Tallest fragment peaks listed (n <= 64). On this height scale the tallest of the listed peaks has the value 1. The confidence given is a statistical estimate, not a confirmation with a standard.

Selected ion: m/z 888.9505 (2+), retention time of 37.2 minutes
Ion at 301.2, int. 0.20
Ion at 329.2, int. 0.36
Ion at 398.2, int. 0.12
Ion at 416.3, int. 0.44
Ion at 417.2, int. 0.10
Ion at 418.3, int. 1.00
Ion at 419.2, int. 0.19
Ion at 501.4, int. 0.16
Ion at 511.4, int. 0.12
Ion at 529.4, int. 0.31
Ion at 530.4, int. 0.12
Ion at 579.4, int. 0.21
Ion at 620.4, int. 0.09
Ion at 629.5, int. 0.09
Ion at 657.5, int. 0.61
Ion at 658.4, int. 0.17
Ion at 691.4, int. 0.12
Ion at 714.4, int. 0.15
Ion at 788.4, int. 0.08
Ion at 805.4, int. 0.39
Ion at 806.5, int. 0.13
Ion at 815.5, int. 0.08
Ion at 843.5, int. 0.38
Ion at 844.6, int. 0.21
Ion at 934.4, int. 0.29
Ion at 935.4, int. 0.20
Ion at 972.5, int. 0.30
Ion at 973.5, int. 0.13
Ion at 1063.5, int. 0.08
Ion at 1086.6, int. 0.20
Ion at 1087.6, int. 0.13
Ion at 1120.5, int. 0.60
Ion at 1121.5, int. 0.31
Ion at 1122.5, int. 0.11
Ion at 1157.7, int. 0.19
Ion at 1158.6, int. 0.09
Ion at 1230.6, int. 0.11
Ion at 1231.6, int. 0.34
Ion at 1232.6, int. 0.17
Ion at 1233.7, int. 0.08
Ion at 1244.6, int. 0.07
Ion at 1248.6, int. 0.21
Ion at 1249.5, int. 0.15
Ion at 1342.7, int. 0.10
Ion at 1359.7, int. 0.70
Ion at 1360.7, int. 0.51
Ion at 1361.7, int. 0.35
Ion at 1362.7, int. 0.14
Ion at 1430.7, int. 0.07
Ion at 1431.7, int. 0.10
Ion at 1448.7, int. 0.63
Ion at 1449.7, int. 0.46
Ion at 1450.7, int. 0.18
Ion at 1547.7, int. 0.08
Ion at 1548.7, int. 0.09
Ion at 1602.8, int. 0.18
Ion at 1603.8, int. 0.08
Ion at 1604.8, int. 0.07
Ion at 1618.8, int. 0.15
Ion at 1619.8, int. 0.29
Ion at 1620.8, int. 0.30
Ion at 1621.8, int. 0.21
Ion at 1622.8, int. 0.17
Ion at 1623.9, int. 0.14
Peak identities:
- 301.2: a1+
- 329.2: b1+
- 398.2: b2-H2O+
- 416.3: b2+
- 417.2: b2+ 13C
- 418.3: y4+
- 419.2: y4+ 13C
- 501.4: a3+
- 511.4: b3-H2O+
- 529.4: b3+
- 530.4: b3+ 13C
- 620.4: y6+
- 629.5: a4+
- 657.5: b4+
- 658.4: b4+ 13C
- 691.4: y7+
- 714.4: b5+
- 788.4: y8-NH3+
- 805.4: y8+
- 806.5: y8+ 13C
- 815.5: a6+
- 843.5: b6+
- 844.6: b6+ 13C
- 934.4: y9+
- 935.4: y9+ 13C
- 972.5: b7+
- 973.5: b7+ 13C
- 1063.5: y10+
- 1086.6: b8+
- 1087.6: b8+ 13C
- 1120.5: y11+
- 1121.5: y11+ 13C
- 1157.7: b9+
- 1158.6: b9+ 13C
- 1230.6: y12-H2O+
- 1231.6: y12-NH3+
- 1232.6: y12-NH3+ 13C
- 1244.6: b10+
- 1248.6: y12+
- 1249.5: y12+ 13C
- 1342.7: b11-NH3+
- 1359.7: b11+
- 1360.7: b11+ 13C
- 1361.7: y13+
- 1362.7: y13+ 13C
- 1430.7: y14-H2O+
- 1431.7: y14-NH3+
- 1448.7: y14+
- 1449.7: y14+ 13C
- 1602.8: b14+
- 1603.8: b14+ 13C
Best candidate: (+229.16)-VSIQGEENASDTAAR
Est. probability: 99%
Also possible: none close
Elemental formula: C69[13C]4H122N21[15N]O29
Monoisotopic mass: 1775.8853 Da
Mass error: +0.7 ppm
Bonds covered: 12 of 14
Protein match: shikimate kinase (PCAL00307_LOCUS6105, A0A7S4E511)
Stretches of unproven order: T12-A14

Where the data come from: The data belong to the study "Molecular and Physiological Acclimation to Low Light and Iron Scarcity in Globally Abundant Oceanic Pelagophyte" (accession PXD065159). The biological material was derived from Pelagomonas calceolata. Sample conditions: strain: CCMP1756; material: cells; medium: Aquil synthetic seawater; mixed conditions: iron replete, deplete and resupply at high and low light, day and night, plus pooled reference; fraction: 9. Digestion was done with trypsin. Instrument: LTQ Orbitrap Velos; fragmentation: CID. Fragment tolerance: 0.5 m/z.